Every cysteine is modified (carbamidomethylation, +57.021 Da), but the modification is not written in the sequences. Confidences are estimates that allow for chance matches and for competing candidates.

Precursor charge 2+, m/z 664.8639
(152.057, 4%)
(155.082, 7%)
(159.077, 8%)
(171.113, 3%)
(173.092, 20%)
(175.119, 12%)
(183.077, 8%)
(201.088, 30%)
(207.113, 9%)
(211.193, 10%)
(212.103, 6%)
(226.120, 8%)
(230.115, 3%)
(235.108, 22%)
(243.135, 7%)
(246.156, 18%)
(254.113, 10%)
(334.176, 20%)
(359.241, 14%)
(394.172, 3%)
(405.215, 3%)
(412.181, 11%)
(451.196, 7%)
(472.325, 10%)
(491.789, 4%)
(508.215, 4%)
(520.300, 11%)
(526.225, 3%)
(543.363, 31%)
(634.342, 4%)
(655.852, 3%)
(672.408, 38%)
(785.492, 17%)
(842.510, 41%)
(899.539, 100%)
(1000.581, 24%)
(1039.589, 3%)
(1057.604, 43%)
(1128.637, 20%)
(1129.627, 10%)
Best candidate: EAAGTGGLEALIAR 99%
Calculated monoisotopic mass: 1327.7096 Da; Share of listed intensity explained: 82%; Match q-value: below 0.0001; Neutral mass: 1327.713 Da; Order not fixed by the main ion series: E1-A2
Peak labels: 159.077 (GT internal), 171.113 (GL internal), 173.092 (a2), 175.119 (y1), 183.077 (b2-18), 201.088 (b2), 212.103 (AGT-18 internal), 230.115 (AGT internal), 243.135 (LE internal), 246.156 (y2), 254.113 (b3-18), 359.241 (y3), 412.181 (b5-18), 472.325 (y4), 491.789 (y10-18^2), 520.300 (y11-18^2), 526.225 (b7-18), 543.363 (y5), 655.852 (parent-18^2), 672.408 (y6), 785.492 (y7), 842.510 (y8), 899.539 (y9), 1000.581 (y10), 1039.589 (y11-18), 1057.604 (y11), 1128.637 (y12)

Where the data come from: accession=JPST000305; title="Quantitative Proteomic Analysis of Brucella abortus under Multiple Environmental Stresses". Organism: Brucella abortus. The sample: strain: 104-M; material: cells. Protease used: trypsin. Note that the instrument was Q Exactive.